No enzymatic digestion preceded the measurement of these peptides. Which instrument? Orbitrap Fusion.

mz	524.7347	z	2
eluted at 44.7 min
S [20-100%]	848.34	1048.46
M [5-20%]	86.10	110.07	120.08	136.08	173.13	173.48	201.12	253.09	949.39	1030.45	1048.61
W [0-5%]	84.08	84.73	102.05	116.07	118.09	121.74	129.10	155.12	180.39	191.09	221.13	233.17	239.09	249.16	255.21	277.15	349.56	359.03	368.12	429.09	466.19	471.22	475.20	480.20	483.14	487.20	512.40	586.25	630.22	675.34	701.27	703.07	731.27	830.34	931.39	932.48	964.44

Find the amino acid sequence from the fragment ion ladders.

The precursor ion (m/z 524.7347, charge 2+) has a neutral mass of 1047.455 Da.

Stepping through the y ions from the C-terminus, beginning from water plus a proton (19.018):
y1 118.09: +99.07 = V
y? 471.22: +353.13 = residues left unassigned
y? 586.25: +115.03 = D
y? 701.27: +115.02 = D
y? 848.34: +147.07 = F
y? 949.39: +101.05 = T
From: last y ion; to: whole peptide (MH+); difference: 99.07 = V

b series, reading in from the N-terminus, initial value a proton (1.007):
b2 201.12: +200.11 = maybe L/I + S, or T + V; order not shown
b? 830.34: +629.22 = residues left unassigned
b? 931.39: +101.05 = T
Last b ion to whole peptide (MH+, less water): 99.06 = V

The complement of y 471.22 lies 252.09 from b 830.34: maybe D + H; order not shown

From these steps alone: VTFDD(252.09 Da)TV.

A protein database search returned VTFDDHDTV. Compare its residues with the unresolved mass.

252.09 Da is HD, whose residues add up to 252.086.
Calculated mass 1047.451 Da; observed 1047.455 Da.

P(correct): 99%
Peak annotations: imm. H 110.07, y1+ 118.09, imm. F 120.08, a2+ 173.13, b2+ 201.12, int(DDH) 368.12, b8++ 466.19, y4+ 471.22, y8++ 475.20, y5+ 586.25, y6+ 701.27, b7+ 830.34, y7+ 848.34, b8+ 931.39, y8+ 949.39, precursor+ 1048.46